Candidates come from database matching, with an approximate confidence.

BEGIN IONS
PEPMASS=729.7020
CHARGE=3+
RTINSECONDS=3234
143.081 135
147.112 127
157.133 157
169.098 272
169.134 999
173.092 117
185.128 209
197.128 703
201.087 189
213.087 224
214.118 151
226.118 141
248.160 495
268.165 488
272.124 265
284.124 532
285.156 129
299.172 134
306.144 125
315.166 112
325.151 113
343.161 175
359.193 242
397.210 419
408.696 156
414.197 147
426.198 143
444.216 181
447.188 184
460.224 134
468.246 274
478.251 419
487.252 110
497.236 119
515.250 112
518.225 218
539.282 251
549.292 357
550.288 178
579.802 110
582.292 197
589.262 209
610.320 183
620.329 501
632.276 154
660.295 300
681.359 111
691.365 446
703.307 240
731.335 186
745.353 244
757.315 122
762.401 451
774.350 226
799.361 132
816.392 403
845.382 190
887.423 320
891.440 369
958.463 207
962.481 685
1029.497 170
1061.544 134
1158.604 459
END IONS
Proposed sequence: IANPDAYAAAAPVAEAAAATETK (99%)
PTMs: none
Monoisotopic mass: 2186.0855 Da
Protein: 60S acidic ribosomal protein P0 (MMYC01_207371, A0A175VXJ7)
Protein positions: 267-289
Measured neutral mass: 2186.084 Da
Stretches of unproven order: I1-A2, P4-A6, T20-E21
Peak identities:
169.13  internal PV-CO
197.13  internal PV
962.48  y(10)
284.12  internal PDA
620.33  y(6)
248.16  y(2)
268.17  internal APV
1158.60  y(12)
762.40  y(8)
691.37  y(7)
397.21  internal PVAE
478.25  y(4)
816.39  b(8)
891.44  y(9)
549.29  y(5)
887.42  b(9)
468.25  internal PVAEA
169.10  internal AP
272.12  internal AEA
539.28  internal PVAEAA
745.35  b(7)
359.19  y(3)-H2O
213.09  internal PD
518.23  internal PDAYA
589.26  internal PDAYAA
185.13  b(2)
958.46  b(10)
582.29  b(6)
201.09  internal AE
447.19  internal PDAY
343.16  internal AEAA
1029.50  b(11)
157.13  a(2)
214.12  internal AAA
143.08  internal AA
299.17  b(3)
1061.54  y(11)
799.36  b(8)-NH3
285.16  internal AAAA
147.11  y(1)
306.14  internal AYA
173.09  internal AT
315.17  internal AAAT
579.80  y(12) 2+

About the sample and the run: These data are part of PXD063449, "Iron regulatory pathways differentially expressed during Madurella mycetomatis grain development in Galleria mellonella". Species sampled: Madurella mycetomatis. Recorded for this sample: strain: MM55; material: mycelia; treatment: iron limitation; time: 7 days; medium: iron-deplete yeast nitrogen base with glucose and glutamine, pH 6.5; extract: SDS lysate, FASP tryptic digest. Proteins were cut into peptides with trypsin. Fragment spectra were generated by HCD and measured on Q Exactive.